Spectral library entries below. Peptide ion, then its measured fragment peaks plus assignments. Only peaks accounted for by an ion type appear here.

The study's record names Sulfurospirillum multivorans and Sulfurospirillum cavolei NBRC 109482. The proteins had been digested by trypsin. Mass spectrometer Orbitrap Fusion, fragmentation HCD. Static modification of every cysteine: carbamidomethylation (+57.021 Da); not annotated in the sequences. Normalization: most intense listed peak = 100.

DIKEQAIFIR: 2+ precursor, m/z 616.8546
175.1190 15 y1
201.1234 37 a2
229.1183 5 b2
242.1864 4 int(IK)
288.2029 4 y2
435.2717 15 y3
468.2456 6 b4-H2O
486.2562 11 b4
494.2851 10 y8-NH3++
502.7984 74 y8++
548.3563 12 y4
559.3406 20 y9++
607.8492 3 p-H2O++
608.3416 5 p-NH3++
619.3932 26 y5
730.4249 4 y6-NH3
747.4523 54 y6
858.4847 5 y7-H2O
859.4679 3 y7-NH3
876.4948 100 y7
1004.5900 30 y8
Certainty: 99%

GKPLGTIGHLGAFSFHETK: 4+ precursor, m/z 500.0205
110.0714 18 H immonium
120.0809 16 F immonium
129.1023 100 y1-H2O
130.0863 5 y1-NH3
147.1129 8 y1
169.0972 8 b2-NH3
183.1493 37 int(PL-CO)
186.1238 25 b2
195.0877 4 int(GH)
211.1441 10 int(PL)
248.1605 10 y2
267.1087 4 int(HE)
359.1925 5 y3-H2O
377.2032 5 y3
453.7415 9 y17++++
453.9924 7 y17++++ 13C
512.2488 4 y9++
514.2627 9 y4
604.6535 8 y17+++
637.3211 5 y11++
661.3313 5 y5
665.8312 7 y12++
722.3741 5 y13++
748.3644 8 y6
792.4031 9 y15-H2O++
801.4081 27 y15++
857.9504 14 y16++
895.4335 6 y7
1023.4907 23 y9
1136.5745 9 y10
Certainty: 99%

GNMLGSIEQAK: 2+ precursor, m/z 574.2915
129.1023 6 y1-H2O
130.0863 3 y1-NH3
147.1129 7 y1
155.0452 9 b2-NH3
172.0717 59 b2
217.1369 13 int(ML-CO)
218.1498 6 y2
240.1343 4 int(LGS-H2O)
245.1318 4 int(ML)
258.1447 3 int(LGS)
275.1172 7 a3
286.0855 16 b3-NH3
303.1121 37 b3
328.1979 4 y3-H2O
329.1820 6 y3-NH3
346.2085 9 y3
387.1875 4 int(GSIE)
457.2408 4 y4-H2O
475.2513 13 y4
588.3359 8 y5
675.3680 13 y6
714.3796 5 y7-H2O
732.3896 100 y7
845.4736 38 y8
976.5142 8 y9
Certainty: 99%

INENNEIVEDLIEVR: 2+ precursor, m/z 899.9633
175.1190 15 y1
211.1078 5 b2-NH3
226.0823 4 int(NE-H2O)
228.1344 21 b2
244.0929 15 int(NE)
274.1874 19 y2
357.1770 14 b3
358.1358 13 int(NEN)
403.2302 25 y3
471.2204 7 b4
487.1787 4 int(ENNE)
516.3147 12 y4
568.2371 8 b5-NH3
585.2640 4 b5
629.3991 22 y5
697.2797 19 b6-NH3
714.3066 12 b6
744.4264 22 y6
810.3638 6 b7-NH3
855.4583 4 y7-H2O
873.4691 54 y7
972.5372 100 y8
1085.6212 61 y9
1214.6642 23 y10
1328.7078 19 y11
1442.7510 14 y12
1571.7937 7 y13
Certainty: 99%